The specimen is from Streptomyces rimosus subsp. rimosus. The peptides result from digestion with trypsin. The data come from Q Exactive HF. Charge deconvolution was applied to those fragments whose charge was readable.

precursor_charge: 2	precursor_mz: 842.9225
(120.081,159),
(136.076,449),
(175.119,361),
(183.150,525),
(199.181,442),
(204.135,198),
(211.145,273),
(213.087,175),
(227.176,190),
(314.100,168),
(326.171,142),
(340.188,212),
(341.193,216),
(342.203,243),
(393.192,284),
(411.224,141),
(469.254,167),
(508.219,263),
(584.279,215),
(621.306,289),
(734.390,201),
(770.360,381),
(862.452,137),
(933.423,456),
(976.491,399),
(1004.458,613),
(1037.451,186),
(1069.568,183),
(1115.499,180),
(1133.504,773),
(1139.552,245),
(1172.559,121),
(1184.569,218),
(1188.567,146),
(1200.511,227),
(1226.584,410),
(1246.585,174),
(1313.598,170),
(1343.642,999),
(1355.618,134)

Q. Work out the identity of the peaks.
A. 136.076 imm(Y), 183.150 internal-PI-CO, 199.181 a2, 204.135 y2, 211.145 internal-PI, 213.087 internal-DP, 227.176 b2, 326.171 internal-LDP, 340.188 internal-PIE, 341.193 y3, 342.203 b3, 411.224 internal-PIEA, 469.254 y4, 584.279 y5, 770.360 y6, 933.423 y7, 1004.458 y8, 1115.499 y9-H2O, 1133.504 y9, 1246.585 y10, 1343.642 y11

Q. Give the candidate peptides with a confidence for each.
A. ILDPIEAYWDQHGK - very strong, 99%

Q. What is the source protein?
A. Glucose-6-phosphate 1-dehydrogenase (zwf, A0ABY3ZA83), residues 466 to 479.

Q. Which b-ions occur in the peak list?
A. b2 and b3.